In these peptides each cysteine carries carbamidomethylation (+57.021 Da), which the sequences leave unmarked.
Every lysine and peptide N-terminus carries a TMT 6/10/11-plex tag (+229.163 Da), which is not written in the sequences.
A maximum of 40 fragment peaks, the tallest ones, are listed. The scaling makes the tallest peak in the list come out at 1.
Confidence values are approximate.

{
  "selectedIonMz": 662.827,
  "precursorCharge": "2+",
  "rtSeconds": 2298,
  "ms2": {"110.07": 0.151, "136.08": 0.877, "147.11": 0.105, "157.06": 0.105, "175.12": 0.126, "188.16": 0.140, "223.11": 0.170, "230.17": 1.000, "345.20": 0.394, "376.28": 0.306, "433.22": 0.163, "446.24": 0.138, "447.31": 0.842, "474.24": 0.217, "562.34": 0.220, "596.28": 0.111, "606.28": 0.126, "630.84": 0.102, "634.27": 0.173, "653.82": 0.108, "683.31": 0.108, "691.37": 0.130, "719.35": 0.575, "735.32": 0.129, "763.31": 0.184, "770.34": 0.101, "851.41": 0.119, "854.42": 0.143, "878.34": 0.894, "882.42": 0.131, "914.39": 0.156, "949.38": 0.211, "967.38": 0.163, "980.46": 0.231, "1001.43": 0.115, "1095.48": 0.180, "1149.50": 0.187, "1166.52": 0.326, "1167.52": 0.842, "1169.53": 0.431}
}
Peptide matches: {"DECEDAK": 0.99}
Formula: C48[13C]8H91N11[15N]2O21S
Intensity explained: 48%
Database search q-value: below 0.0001
Stretches of unproven order: none
Fragment ions: 230.17 whole tag, 345.20 b1, 376.28 y1, 446.24 a2, 447.31 y2, 474.24 b2, 562.34 y3, 606.28 a3, 634.27 b3, 653.82 prec-H2O(2+), 735.32 a4, 763.31 b4, 851.41 y5, 878.34 b5, 949.38 b6, 980.46 y6

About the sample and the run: The sample material stems from Homo sapiens. Sample conditions: strain: HEK293; material: cell lysate; treatment: anti-myc co-immunoprecipitation (PMP22 bait); extract: anti-myc immunoprecipitate; method: TMT 6-plex, MudPIT LC-MS/MS. Digestion protease: trypsin. Fragmentation mode: HCD.